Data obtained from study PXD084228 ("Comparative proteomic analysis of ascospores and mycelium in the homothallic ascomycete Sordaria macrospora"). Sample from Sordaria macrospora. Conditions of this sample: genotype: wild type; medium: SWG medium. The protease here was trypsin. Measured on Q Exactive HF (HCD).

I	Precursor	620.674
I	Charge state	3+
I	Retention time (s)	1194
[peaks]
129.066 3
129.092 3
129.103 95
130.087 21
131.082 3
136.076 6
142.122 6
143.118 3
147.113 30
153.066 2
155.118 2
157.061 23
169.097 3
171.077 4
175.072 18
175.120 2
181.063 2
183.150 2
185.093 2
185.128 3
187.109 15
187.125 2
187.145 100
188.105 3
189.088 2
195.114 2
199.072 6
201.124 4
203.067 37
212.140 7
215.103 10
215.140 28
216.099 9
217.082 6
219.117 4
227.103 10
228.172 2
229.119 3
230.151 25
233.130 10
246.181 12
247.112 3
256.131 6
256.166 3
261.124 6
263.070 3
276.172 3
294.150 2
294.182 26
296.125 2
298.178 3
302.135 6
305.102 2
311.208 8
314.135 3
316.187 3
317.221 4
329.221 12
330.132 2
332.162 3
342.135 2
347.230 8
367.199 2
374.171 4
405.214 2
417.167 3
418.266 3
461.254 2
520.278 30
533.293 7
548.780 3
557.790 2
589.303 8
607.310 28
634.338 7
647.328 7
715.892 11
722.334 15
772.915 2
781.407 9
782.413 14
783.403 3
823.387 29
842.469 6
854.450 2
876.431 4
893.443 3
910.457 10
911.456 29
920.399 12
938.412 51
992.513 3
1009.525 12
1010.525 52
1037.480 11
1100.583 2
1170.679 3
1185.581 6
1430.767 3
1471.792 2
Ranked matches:
- TLTNPYATRPAQQTAVK, probability 99%
Modifications: none
Chemical formula: C81H134N24O26
From protein: PCI domain-containing protein (SMACR_06143, A0A8S8ZEF2)
Taxon: Sordaria macrospora
Neutral mass: 1859.000 Da
Cleavage: one end was not made by the enzyme
Residues whose order the peaks leave open: T1-L2, P5-R9, P10-Q13
Interpreted peaks: {"y1-H2O": 129.10, "y1-NH3": 130.09, "imm Y": 136.08, "y1": 147.11, "a2": 187.15, "y4-NH3++": 201.12, "b2": 215.14, "y2-H2O": 228.17, "y2": 246.18, "b3-H2O": 298.18, "b3": 316.19, "y3": 317.22, "internal-PYA": 332.16, "y4": 418.27, "y13++": 715.89, "y14++": 772.92, "y8": 842.47, "y13": 1430.77}